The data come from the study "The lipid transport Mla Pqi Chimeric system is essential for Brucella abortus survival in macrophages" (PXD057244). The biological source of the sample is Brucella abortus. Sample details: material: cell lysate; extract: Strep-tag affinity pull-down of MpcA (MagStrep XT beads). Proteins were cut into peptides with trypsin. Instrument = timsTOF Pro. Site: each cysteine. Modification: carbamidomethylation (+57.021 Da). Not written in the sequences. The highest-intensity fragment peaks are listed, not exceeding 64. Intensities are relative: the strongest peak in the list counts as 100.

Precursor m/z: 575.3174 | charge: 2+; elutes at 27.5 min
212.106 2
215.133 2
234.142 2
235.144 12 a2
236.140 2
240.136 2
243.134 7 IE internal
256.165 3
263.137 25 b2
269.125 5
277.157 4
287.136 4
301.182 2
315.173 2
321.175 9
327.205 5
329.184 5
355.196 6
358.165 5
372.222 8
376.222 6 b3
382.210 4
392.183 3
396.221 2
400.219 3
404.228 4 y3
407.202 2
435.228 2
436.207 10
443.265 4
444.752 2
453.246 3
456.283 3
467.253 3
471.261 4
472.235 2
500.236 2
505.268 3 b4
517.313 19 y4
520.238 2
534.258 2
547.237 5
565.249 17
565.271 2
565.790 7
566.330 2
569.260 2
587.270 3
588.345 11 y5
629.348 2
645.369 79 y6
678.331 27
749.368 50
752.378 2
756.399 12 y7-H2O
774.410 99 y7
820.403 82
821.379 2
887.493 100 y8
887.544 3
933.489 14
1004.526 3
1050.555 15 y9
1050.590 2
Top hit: VYIEGALQTR - very strong, 99%
Mods: none | Monoisotopic mass: 1148.6190 Da | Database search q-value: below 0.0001 | Order not fixed by the main ion series: Q8-R10